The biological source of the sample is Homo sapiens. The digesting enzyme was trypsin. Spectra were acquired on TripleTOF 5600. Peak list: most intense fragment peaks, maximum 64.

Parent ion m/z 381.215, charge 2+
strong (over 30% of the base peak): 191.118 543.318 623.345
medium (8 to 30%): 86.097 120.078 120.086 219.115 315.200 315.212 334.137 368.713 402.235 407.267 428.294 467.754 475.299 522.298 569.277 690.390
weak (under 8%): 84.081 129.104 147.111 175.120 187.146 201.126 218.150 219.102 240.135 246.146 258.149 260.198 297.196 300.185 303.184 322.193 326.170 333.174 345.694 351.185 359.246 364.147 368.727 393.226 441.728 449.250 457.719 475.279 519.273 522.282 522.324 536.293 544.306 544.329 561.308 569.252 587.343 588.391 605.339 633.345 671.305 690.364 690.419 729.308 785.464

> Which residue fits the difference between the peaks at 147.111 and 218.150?
Here the gap is 71.039, a match for alanine (A) with its residue mass of 71.037.

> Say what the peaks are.
147.111 y1
218.150 y2
315.200 y3
428.294 y4
543.318 y5
690.390 y6
345.694 y6++
219.115 b2
334.137 b3
129.104 y1-H2O
201.126 y2-NH3
191.118 a2
326.170 internal-DLP
84.081 immonium K-NH3
86.097 immonium L/I

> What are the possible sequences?
1. AFDLPAK: 99%

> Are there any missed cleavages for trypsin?
The peptide contains none.